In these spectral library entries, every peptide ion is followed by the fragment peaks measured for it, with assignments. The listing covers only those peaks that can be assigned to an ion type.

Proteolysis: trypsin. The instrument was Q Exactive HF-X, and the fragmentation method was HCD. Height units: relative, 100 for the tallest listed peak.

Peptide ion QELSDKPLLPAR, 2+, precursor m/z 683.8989
101.073:9 (a1+)
175.122:13 (y1+)
201.127:8 (internal-LS)
230.117:17 (a2+)
240.102:10 (b2-H2O+)
244.133:8 (internal-DK)
258.112:24 (b2+)
343.211:41 (y3+)
354.170:11 (b3-NH3+)
371.199:11 (b3+)
440.219:8 (b4-H2O+)
458.232:18 (b4+)
555.249:11 (b5-H2O+)
555.347:18 (y10++)
666.444:67 (y6+)
674.893:57 (prec-H2O++)
675.389:100 (prec-NH3++)
794.538:20 (y7+)
909.568:8 (y8+)
996.600:19 (y9+)
1109.684:14 (y10+)
Probability correct: 99%

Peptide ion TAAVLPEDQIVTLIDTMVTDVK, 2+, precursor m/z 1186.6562
171.115:8 (internal-AV)
173.095:20 (b2+)
227.106:8 (internal-PE)
244.133:81 (b3+)
246.185:7 (y2+)
315.207:39 (a4+)
325.191:16 (b4-H2O+)
342.135:10 (internal-PED)
343.202:100 (b4+)
428.295:19 (a5+)
438.277:25 (b5-H2O+)
456.290:33 (b5+)
462.264:13 (y4+)
470.194:18 (internal-PEDQ)
561.329:7 (y5+)
583.281:26 (internal-PEDQI)
682.352:19 (internal-PEDQIV)
793.426:15 (y7+)
908.454:26 (y8+)
959.017:24 (y17++)
959.512:33 (y17++ isotope)
1015.556:15 (y18++)
1021.540:23 (y9+)
1134.625:11 (y10+)
1235.670:32 (y11+)
1334.742:33 (y12+)
1447.837:10 (y13+)
1917.033:34 (y17+)
Probability correct: 99%

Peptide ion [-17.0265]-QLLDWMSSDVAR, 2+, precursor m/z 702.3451
104.054:12 (imm(M))
159.094:61 (imm(W))
175.122:16 (y1+)
201.127:15 (internal-LD-CO)
229.122:27 (internal-LD)
246.160:10 (y2+)
274.123:14 (internal-DW-CO)
302.118:16 (internal-DW)
338.211:17 (b3+)
342.207:16 (internal-LLD)
345.229:15 (y3+)
453.240:39 (b4+)
547.291:21 (y5+)
611.327:14 (a5+)
634.325:100 (y6+)
639.321:27 (b5+)
765.367:94 (y7+)
951.452:28 (y8+)
1066.475:18 (y9+)
Probability correct: 99%

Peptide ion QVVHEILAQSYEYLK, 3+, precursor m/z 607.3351
101.073:31 (a1+)
129.104:27 (y1-H2O+)
136.078:41 (imm(Y))
147.115:38 (y1+)
157.136:41 (internal-LA-CO)
185.131:24 (internal-LA)
200.142:23 (a2+)
260.201:25 (y2+)
288.155:28 (b5-H2O++)
344.697:36 (b6-H2O++)
401.240:21 (b7-H2O++)
423.267:28 (y3+)
552.310:29 (y4+)
576.287:43 (b5-NH3+)
593.315:42 (b5+)
688.387:20 (b6-H2O+)
689.373:63 (b6-NH3+)
706.398:52 (b6+)
715.377:30 (y5+)
802.414:100 (y6+)
819.485:24 (b7+)
913.448:39 (y7-NH3+)
930.470:34 (y7+)
1001.510:50 (y8+)
Probability correct: 99%